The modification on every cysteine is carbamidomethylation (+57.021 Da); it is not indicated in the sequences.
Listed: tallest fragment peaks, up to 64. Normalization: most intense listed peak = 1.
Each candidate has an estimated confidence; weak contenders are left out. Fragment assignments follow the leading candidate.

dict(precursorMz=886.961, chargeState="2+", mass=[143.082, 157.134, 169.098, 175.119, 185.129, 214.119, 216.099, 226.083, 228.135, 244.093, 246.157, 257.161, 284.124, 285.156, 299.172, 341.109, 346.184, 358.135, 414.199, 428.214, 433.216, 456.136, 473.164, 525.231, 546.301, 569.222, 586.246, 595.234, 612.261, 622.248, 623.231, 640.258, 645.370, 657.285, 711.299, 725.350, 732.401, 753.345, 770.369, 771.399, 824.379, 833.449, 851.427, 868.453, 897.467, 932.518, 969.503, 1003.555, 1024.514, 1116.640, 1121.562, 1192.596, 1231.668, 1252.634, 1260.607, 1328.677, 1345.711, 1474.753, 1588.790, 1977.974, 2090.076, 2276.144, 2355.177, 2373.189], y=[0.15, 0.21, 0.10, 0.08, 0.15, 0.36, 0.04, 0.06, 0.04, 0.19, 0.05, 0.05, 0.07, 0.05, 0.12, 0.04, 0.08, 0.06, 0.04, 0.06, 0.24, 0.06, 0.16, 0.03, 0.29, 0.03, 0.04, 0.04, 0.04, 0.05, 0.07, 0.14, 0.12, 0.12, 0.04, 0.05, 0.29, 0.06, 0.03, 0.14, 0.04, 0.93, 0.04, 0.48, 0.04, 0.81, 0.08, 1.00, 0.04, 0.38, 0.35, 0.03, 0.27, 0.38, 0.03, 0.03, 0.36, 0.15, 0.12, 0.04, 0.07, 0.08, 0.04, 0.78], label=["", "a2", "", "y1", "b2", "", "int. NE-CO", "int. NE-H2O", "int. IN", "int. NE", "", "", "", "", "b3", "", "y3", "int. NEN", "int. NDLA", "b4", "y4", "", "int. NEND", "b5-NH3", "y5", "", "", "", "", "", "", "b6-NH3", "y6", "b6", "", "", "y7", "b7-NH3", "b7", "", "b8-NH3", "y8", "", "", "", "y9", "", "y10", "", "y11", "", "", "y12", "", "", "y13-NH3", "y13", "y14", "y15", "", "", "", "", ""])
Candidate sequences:
* AINENDLAVTSVLSGNR 0.99
Modified residues: none | Chemical formula: C73H125N23O28 | Calculated mass: 1771.9064 Da | Explained intensity: 63% | Source protein: Aconitate hydratase (acnA, A0ABY3YWV9) | Residues: 530-546 | Protein's organism: Streptomyces rimosus | Observed mass: 1771.907 Da

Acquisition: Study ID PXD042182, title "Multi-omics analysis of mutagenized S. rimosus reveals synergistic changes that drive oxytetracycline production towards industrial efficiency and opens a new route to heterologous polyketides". The specimen is from Streptomyces rimosus subsp. rimosus. Sample conditions: material: cells. enzyme=trypsin. Data acquired on Q Exactive HF. Fragments with a clear isotope pattern were recalculated as singly charged ions.